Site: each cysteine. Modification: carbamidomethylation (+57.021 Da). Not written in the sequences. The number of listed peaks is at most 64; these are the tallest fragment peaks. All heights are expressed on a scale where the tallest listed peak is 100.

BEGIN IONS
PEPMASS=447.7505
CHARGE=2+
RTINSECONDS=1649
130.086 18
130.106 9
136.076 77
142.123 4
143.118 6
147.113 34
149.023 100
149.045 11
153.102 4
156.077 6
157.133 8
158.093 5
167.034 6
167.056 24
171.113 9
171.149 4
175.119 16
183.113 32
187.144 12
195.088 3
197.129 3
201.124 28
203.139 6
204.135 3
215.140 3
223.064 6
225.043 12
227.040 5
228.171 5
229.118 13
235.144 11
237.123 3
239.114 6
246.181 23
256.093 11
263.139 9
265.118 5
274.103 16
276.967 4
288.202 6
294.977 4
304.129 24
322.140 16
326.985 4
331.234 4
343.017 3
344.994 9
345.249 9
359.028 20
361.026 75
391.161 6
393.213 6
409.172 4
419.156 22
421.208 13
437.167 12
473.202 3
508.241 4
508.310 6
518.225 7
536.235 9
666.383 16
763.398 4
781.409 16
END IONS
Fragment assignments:
y1 147.113
y2 246.181
y3 345.249
y4 508.310
y6 666.383
y7 781.409
b2 229.118
y1-NH3 130.086
y2-H2O 228.171
y7-H2O 763.398
a2 201.124
internal DGT-H2O 256.093
internal DGT 274.103
internal GTY-H2O 304.129
internal GTY 322.140
internal GTYV 421.208
internal DGTY 437.167
imm. Y 136.076
Likeliest peptide: LDGTYVVK (prob. 99%)
Modifications: none
Molecular formula: C41H67N9O13
Precursor error: +0.7 ppm
Cleavages seen: 6 of 7
Measured neutral mass: 893.486 Da

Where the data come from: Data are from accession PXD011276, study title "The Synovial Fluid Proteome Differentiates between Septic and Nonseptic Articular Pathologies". Organism: Equus caballus. Sample details: material: synovial fluid; health: healthy; collection: post mortem, abattoir; extract: ProteoMiner low-abundance protein enrichment, on-bead tryptic digest. Peptides were produced with trypsin as the protease. Instrument for these spectra: Q Exactive.